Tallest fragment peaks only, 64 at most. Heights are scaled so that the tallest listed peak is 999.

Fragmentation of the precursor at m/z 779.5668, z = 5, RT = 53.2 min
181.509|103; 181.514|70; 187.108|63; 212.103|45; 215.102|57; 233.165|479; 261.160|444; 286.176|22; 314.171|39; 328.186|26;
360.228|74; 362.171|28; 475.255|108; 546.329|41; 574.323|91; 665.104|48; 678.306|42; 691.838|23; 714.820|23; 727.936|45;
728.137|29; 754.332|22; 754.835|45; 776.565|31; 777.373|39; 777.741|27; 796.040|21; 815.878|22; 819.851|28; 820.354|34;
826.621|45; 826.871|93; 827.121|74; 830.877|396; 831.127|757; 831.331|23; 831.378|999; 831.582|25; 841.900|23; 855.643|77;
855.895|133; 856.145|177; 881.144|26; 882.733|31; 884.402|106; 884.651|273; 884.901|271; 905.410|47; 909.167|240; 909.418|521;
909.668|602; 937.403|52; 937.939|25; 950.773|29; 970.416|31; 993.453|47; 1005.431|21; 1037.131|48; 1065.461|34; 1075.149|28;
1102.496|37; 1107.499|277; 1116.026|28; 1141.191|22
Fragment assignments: 233.17 a2; 261.16 b2; 314.17 internal VDV; 328.19 internal LVD; 360.23 b3; 475.26 b4; 546.33 a5; 574.32 b5; 678.31 y6; 754.33 y13++; 777.37 y7; 819.85 y14++; 820.35 y14++ 13C; 937.40 y8; 993.45 y25+++; 1005.43 y17++; 1037.13 y26+++; 1065.46 y9; 1075.15 y27+++; 1107.50 y28+++
Best match: FLVDVPNMEEVVRENIAYHMAYAHQC[Carbamidomethyl]VSEASER
Probability: 0.90
Modifications: carbamidomethylation on C26 | Formula: C168H257N47O54S3 | Share of listed intensity explained: 25% | Backbone bonds with an ion: 14 of 32 | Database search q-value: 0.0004 | Stretches of unproven order: F1-L2, E9-I16, A17-H19, A21-H24, S28-R33

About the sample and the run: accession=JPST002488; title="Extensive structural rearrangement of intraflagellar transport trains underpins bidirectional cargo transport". Taxonomy: Chlamydomonas reinhardtii. The sample was digested using trypsin. Spectrometer: Orbitrap Eclipse.